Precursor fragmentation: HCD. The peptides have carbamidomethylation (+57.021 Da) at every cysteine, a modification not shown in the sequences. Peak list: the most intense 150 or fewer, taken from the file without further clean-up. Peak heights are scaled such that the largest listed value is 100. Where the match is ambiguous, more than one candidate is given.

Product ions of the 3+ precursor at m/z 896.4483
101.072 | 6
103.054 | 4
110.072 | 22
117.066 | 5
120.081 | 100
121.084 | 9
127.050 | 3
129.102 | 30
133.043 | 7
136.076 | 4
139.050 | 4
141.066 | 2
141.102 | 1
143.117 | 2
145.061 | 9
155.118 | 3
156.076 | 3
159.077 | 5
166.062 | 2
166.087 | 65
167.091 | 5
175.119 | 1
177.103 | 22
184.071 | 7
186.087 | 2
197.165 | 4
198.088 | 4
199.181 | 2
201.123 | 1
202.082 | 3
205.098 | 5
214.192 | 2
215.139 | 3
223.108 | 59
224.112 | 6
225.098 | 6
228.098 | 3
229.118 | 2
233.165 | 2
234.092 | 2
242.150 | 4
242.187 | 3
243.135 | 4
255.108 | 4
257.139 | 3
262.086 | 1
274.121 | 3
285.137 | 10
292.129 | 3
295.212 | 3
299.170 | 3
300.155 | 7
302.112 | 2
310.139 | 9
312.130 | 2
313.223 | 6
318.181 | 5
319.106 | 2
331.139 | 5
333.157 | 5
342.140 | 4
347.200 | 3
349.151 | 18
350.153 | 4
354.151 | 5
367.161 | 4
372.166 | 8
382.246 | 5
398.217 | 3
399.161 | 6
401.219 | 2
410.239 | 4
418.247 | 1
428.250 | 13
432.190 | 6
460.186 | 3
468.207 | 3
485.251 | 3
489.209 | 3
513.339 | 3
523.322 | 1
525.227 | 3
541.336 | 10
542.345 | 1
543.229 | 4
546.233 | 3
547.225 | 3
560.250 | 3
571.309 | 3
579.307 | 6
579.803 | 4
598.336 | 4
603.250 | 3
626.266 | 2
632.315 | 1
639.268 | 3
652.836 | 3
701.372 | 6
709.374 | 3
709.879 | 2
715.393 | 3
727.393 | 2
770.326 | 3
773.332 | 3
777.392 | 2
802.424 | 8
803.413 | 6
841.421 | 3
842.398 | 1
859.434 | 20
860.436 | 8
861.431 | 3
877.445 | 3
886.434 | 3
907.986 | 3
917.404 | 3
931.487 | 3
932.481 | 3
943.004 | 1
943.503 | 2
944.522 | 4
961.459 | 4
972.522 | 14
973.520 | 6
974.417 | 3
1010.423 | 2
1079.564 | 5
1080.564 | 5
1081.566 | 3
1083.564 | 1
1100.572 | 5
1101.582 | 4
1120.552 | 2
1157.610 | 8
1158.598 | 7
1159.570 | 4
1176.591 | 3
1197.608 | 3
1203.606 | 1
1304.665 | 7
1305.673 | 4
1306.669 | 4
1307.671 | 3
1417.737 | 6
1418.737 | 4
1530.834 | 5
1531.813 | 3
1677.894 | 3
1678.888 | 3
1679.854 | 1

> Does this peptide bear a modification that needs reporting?
No modification to report.

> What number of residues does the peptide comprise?
26 amino acid residues.

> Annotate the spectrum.
Imm-Q (101.072); Imm-H (110.072); internal GS-CO (117.066); Imm-F (120.081); Imm-F isotope (121.084); internal GS-H2O (127.050); Imm-C(cam) (133.043); internal TG-H2O (141.066); internal GS (145.061); internal TG (159.077); y1 (166.087); y1 isotope (167.091); internal GSG-H2O (184.071); internal QG (186.087); internal DL-CO (201.123); internal GSG (202.082); y2-H2O (205.098); a2 (214.192); y2 (223.108); y2 isotope (224.112); internal HS (225.098); internal DL (229.118); internal CT-CO (234.092); internal LQ (242.150); b2 (242.187); internal CT (262.086); internal LC (274.121); y3-H2O (292.129); b3-H2O (295.212); internal GLQ (299.170); internal LAD (300.155); y3 (310.139); b3 (313.223); internal GFL (318.181); internal CTG (319.106); internal QGF (333.157); y4-H2O (349.151); y4-H2O isotope (350.153); y4 (367.161); internal FHS (372.166); internal IFH (398.217); b4-H2O (410.239); b4 (428.250); internal LCTG (432.190); internal ADLC (460.186); y5 (468.207); internal IFHS (485.251); a5 (513.339); b5-H2O (523.322); y6 (525.227); b5 (541.336); b11^2+ (579.307); y8 (639.268); b12^2+ (652.836); b6 (701.372); b13^2+ (709.374); b13^2+ isotope (709.879); b7 (802.424); b8-H2O (841.421); b8-NH3 (842.398); b8 (859.434); b8 isotope (860.436); b16^2+ (907.986); b17-NH3^2+ (943.004); b17-NH3^2+ isotope (943.503); a9 (944.522); b9 (972.522); b9 isotope (973.520); y11 (1010.423); b10-NH3 (1083.564); b10 (1100.572); b10 isotope (1101.582); b11 (1157.610); b12 (1304.665); b12 isotope (1305.673); b12 2nd isotope (1306.669); b12 3rd isotope (1307.671); b13 (1417.737); b13 isotope (1418.737); b14 (1530.834); b15 (1677.894); b15 isotope (1678.888)

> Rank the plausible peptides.
  KLADLCTGLQGFLIFHSFGGGTGSGF: 0.99